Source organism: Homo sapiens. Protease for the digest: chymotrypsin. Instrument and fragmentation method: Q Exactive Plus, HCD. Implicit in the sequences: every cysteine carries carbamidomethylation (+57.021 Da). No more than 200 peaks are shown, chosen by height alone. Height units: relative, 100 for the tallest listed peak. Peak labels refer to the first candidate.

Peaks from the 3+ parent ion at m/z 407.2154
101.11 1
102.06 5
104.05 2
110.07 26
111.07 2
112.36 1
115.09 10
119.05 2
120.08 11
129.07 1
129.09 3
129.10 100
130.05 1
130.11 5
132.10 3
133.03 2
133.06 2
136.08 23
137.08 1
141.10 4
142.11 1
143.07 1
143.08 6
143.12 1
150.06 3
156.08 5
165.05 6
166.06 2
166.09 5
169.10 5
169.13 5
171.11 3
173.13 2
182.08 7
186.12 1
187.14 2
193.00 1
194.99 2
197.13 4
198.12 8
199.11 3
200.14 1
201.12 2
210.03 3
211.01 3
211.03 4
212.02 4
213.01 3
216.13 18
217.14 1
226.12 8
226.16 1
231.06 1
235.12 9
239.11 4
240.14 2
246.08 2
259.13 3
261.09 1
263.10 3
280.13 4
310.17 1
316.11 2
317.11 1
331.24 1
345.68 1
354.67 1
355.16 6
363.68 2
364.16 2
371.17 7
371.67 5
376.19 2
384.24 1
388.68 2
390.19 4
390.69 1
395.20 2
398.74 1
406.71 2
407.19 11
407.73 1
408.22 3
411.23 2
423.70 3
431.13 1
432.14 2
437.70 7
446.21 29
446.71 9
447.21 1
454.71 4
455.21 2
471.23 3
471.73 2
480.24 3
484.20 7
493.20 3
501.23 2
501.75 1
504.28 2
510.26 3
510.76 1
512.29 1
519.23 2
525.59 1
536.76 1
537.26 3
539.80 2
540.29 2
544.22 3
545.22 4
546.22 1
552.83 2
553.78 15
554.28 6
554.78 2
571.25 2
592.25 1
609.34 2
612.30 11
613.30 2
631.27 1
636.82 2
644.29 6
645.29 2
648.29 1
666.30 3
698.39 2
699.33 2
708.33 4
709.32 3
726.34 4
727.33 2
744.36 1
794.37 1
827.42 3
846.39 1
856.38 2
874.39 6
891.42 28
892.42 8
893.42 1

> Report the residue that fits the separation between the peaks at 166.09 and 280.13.
Gap: 114.04 | Match: asparagine (N) | Residue mass: 114.04

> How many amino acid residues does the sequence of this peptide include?
The peptide has 10 residues.

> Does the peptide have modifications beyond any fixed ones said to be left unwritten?
No reportable modification.

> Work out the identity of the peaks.
y1 +F at 166.09; y2 +N at 280.13; y4 +EK at 537.26; y5 +E at 666.30; y6 +Q at 794.37; y7 +P at 891.42; y7 2+ at 446.21; y8 2+ +K at 510.26; y9 2+ +S at 553.78; b2 +IS at 201.12; y2-NH3 at 263.10; y5-H2O at 648.29; y6-H2O 2+ at 388.68; y7-NH3 at 874.39; y7-NH3 2+ at 437.70; a2 at 173.13; internal PQE at 355.16; internal PQEE at 484.20; internal EEKN at 501.23; internal PQEEK at 612.30; internal PQEEKN at 726.34; imm(K) at 101.11; imm(E) at 102.06; imm(F) at 120.08; y7 2+ iso1 at 446.71; y7 2+ iso2 at 447.21; y8 2+ iso1 at 510.76; y9 2+ iso1 at 554.28; y9 2+ iso2 at 554.78; y7 iso1 at 892.42; y7 iso2 at 893.42

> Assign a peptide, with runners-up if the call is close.
ISKPQEEKNF
Probability: 99%
Lower-ranked matches: none close

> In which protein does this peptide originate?
Double-stranded RNA-specific adenosine deaminase (ADAR, P55265), residues 1212 to 1221.